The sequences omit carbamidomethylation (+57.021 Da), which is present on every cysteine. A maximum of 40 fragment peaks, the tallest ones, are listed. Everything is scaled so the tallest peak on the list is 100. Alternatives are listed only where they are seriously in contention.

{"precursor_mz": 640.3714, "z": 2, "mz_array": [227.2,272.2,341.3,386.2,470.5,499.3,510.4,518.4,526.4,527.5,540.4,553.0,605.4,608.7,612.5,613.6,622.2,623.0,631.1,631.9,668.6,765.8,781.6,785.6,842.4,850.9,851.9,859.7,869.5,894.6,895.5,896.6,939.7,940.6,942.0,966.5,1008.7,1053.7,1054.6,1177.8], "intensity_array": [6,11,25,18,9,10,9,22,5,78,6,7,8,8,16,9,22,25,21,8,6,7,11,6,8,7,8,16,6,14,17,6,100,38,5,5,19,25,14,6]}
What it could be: {"LLNPTELINPR": 0.99}
Theoretical neutral mass: 1278.7296 Da; Backbone bonds with an ion: 6 of 10
Fragment matches:
227.2,b2+
272.2,y2+
341.3,b3+
386.2,y3+
470.5,y8++
499.3,y4+
518.4,y9-H2O++
527.5,y9++
612.5,y5+
668.6,b6+
781.6,b7+
894.6,b8+
939.7,y8+
940.6,y8+ iso1
1008.7,b9+
1053.7,y9+
1054.6,y9+ iso1

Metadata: Material from Populus tremula x Populus alba was analysed. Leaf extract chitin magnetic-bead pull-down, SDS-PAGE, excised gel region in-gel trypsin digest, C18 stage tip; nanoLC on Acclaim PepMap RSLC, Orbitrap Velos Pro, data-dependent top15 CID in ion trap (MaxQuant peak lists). Sample conditions: strain: INRA 717-1B4; material: leaf; extract: chitin bead affinity pull-down, SDS-PAGE gel slice in-gel tryptic digest. The proteins were cleaved with trypsin. Acquisition instrument: LTQ Orbitrap Velos. Fragments were measured at unit resolution, so match them within 0.5 m/z.